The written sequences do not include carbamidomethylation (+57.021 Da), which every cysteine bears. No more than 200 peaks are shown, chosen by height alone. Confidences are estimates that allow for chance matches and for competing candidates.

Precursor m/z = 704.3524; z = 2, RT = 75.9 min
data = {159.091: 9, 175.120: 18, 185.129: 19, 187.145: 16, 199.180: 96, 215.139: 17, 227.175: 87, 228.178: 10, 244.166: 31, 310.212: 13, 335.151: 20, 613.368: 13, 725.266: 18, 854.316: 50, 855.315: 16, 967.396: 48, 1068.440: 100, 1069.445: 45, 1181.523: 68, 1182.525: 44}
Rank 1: ILITLECTECR
Confidence: 0.99
Elemental formula: C58H102N16O20S2
Calculated mass: 1406.6898 Da
Neutral mass: 1406.690 Da
Stretches of unproven order: C7-E9
Fragment ions: 175.120 = y1, 187.145 = int. IT-CO, 199.180 = a2, 215.139 = int. IT, 227.175 = b2, 228.178 = b2 13C, 335.151 = y2, 725.266 = y5, 854.316 = y6, 855.315 = y6 13C, 967.396 = y7, 1068.440 = y8, 1069.445 = y8 13C, 1181.523 = y9, 1182.525 = y9 13C

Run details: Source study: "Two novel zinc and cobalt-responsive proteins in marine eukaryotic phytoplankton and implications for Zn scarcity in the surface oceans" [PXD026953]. Experimental condition: organism: Thalassiosira pseudonana; strain: CCMP1335; material: whole cells; treatment: cobalt added (no zinc); time: log phase; medium: EDTA-buffered trace metal seawater medium. enzyme=trypsin. The spectra were recorded on Q Exactive.